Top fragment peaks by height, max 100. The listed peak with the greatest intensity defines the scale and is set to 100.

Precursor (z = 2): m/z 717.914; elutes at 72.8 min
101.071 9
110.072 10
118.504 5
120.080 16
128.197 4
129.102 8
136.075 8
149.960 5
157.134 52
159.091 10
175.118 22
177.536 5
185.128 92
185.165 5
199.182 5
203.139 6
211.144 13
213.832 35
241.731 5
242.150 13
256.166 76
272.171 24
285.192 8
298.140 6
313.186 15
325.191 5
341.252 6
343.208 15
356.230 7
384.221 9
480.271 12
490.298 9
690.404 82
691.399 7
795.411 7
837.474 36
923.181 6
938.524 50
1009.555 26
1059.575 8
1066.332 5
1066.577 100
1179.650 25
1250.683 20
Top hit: ALALGATFPLHAPR, near certain
PTMs: none
Calculated mass: 1433.8143 Da
Bond coverage: 11 of 13
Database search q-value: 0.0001
From protein: Regulator of G-protein signaling 9-binding protein (Rgs9bp, Q148R9)
Location: 96-109
Taxon: Mus musculus
Observed mass: 1433.813 Da
Assigned peaks:
mz,ion
110.072,Imm-H
120.080,Imm-F
157.134,a2
175.118,y1
185.128,b2
211.144,PL internal
242.150,ALG internal
256.166,b3
272.171,y2
313.186,ALGA internal
343.208,y3
480.271,y4
690.404,y6
837.474,y7
938.524,y8
1009.555,y9
1066.577,y10
1179.650,y11
1250.683,y12

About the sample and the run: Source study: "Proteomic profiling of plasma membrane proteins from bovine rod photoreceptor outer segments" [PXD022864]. Organisms in this study: Bos taurus and Mus musculus. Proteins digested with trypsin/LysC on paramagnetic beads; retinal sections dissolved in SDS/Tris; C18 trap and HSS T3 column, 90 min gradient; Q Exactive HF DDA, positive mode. The protease here was trypsin. Instrument used: Q Exactive HF. Fragmentation used: HCD.